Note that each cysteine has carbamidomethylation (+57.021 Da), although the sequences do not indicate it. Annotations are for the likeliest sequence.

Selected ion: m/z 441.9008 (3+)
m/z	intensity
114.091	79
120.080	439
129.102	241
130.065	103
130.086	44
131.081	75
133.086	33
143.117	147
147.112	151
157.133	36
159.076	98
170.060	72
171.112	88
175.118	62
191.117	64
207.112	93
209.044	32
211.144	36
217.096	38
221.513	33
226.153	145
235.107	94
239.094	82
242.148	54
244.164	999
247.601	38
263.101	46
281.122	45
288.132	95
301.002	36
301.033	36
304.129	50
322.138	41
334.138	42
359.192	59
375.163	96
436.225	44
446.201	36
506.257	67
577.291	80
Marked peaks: y1+ +K (147.11); y2+ +P (244.16); y3+ +D (359.19); y4+ +F (506.26); b2+ +AS (159.08); b6+ (577.29); y1-H2O+ (129.10); y1-NH3+ (130.09); y2-H2O+ (226.15); b3-H2O+ (288.13); b4-H2O+ (375.16); b5-H2O+ (446.20); a2+ (131.08); precursor-NH3+++ (436.23); IG-CO internal (143.12); IG internal (171.11); SF-CO internal (207.11); SF-H2O internal (217.10); SF internal (235.11); AIG internal (242.15); FD internal (263.10); SFS-H2O internal (304.13); SFS internal (322.14); AFD internal (334.14); Imm-F (120.08)
Putative IDs: {"ASFSAIGLAFDPK": 0.99}
Calculated monoisotopic mass: 1322.6871 Da
Mass error: -4.9 ppm
Explained intensity: 81%
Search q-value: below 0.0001
Measured neutral mass: 1322.681 Da
Stretches of unproven order: A1-S2, F3-I6, G7-A9

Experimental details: Organism: Nitrospira moscoviensis. Experimental condition: run type: fraction series; strain: M-1; genome: NZ_CP011801.1; material: cells; medium: NOB mineral salts medium with nitrite; setting: membrane bioreactor, steady state; extract: soluble protein fraction, high pH reversed-phase fractionated; fraction: high pH fraction 6. The proteins had been digested by trypsin. Measured on Q Exactive.